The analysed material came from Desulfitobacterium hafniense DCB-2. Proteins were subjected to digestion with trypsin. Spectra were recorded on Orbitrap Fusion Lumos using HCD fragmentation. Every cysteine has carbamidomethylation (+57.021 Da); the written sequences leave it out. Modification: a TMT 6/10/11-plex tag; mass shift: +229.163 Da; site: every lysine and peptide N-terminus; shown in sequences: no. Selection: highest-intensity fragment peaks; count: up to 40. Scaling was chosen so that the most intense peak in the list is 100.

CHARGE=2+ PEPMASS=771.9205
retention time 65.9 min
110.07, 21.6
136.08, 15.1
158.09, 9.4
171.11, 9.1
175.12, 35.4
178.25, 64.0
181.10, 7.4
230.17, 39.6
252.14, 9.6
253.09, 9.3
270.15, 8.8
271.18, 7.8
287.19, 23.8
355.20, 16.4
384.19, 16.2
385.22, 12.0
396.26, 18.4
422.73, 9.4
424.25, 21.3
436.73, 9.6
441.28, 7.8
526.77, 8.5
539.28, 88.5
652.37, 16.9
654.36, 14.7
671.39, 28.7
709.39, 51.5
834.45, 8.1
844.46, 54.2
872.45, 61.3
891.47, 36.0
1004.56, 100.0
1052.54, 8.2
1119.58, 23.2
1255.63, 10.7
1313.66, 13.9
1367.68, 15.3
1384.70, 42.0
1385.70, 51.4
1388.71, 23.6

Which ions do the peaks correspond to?
175.12 y_1 +R | 671.39 y_6 | 834.45 y_7 +Y | 891.47 y_8 +G | 1004.56 y_9 +L | 1119.58 y_10 +D | 287.19 b_1 +G | 424.25 b_2 +H | 539.28 b_3 +D | 652.37 b_4 +L | 709.39 b_5 +G | 872.45 b_6 +Y | 436.73 b_6^2+ | 1255.63 b_10 | 158.09 y_1-17 | 271.18 y_2-17 | 385.22 y_3-17 | 654.36 y_6-17 | 1052.54 b_8-18 | 526.77 b_8-18^2+ | 396.26 a_2 | 844.46 a_6 | 171.11 internal LG | 252.14 internal PTA-18 | 253.09 internal HD | 270.15 internal PTA | 384.19 internal PTAN | 110.07 immonium H | 136.08 immonium Y | 230.17 tag ion

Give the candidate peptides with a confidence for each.
GHDLGYPTANLR, 0.99

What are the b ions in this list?
b1, b2, b3, b4, b5, b6 and b10.

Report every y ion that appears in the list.
y1, y6, y7, y8, y9 and y10.

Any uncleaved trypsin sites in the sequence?
Count: 0.

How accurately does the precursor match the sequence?
A theoretical m/z of 771.9149 puts the error at +7.2 ppm.